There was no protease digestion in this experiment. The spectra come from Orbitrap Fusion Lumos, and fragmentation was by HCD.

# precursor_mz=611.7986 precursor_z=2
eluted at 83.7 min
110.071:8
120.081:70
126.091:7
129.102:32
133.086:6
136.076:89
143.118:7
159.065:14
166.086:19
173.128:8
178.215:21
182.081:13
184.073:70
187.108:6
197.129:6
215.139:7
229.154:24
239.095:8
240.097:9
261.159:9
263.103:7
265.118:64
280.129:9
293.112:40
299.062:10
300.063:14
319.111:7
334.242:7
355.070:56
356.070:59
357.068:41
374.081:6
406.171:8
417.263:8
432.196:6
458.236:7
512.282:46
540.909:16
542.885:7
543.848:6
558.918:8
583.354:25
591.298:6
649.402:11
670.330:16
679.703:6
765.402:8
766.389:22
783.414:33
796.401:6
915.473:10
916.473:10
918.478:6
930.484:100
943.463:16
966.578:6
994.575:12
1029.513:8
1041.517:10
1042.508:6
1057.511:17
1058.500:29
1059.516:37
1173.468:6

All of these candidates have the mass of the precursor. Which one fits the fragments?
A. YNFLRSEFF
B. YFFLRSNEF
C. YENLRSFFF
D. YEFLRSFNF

The answer is D. The matched b and y ions number 3 for A, 4 for B, 5 for C and 10 for D.

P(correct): 99%
Interpreted peaks:
166.086	y1 +F
280.129	y2 +N
670.330	y5 +RSF
783.414	y6 +L
930.484	y7 +F
1059.516	y8 +E
293.112	b2 +YE
796.401	b6
943.463	b7 +F
1057.511	b8 +N
263.103	y2-NH3
765.402	y6-H2O
766.389	y6-NH3
1041.517	y8-H2O
1042.508	y8-NH3
265.118	a2
915.473	a7
1029.513	a8
261.159	internal FL
417.263	internal FLR
120.081	immonium F
136.076	immonium Y
916.473	a7 isotope